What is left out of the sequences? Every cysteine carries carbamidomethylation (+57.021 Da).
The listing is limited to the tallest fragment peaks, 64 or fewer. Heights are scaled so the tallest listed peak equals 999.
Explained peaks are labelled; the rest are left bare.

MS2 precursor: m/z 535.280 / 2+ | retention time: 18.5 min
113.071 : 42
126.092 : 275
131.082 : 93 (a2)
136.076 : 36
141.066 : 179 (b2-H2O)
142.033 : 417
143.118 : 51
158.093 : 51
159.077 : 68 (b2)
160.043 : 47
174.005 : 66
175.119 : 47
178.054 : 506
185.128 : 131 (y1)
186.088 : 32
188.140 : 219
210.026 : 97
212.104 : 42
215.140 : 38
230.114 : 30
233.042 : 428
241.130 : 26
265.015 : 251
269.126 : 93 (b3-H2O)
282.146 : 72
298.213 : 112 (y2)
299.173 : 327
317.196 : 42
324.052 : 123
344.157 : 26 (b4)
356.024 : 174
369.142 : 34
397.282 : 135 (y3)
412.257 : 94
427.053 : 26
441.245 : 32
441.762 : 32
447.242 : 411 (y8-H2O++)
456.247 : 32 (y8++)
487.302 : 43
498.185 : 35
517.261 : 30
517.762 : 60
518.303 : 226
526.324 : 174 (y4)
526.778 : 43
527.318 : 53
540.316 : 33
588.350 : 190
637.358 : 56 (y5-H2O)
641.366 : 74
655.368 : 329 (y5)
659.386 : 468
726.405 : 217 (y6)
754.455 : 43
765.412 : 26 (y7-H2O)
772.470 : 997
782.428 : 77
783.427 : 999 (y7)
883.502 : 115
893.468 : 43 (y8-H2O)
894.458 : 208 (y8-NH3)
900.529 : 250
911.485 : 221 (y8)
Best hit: GTQGAEEVLR(+10)
ID confidence: very high
Runners-up: -
Modifications: a heavy SILAC label on R10; Formula: C37[13C]6H74N10[15N]4O17; Explained intensity: 36%; Cleavages seen: 8 of 9; Protein: Plectin (PLEC, Q15149); Organism: Homo sapiens

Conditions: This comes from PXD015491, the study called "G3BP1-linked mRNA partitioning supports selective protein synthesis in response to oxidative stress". The sample material stems from Homo sapiens. Sample conditions: strain: PC-3; material: cells; extract: streptavidin pull-down of APEX-biotinylated proteins; silac mix: light empty-vector APEX control and heavy APEX-G3BP1. Enzyme used for proteolysis: trypsin. Setup: Orbitrap Fusion Lumos, HCD.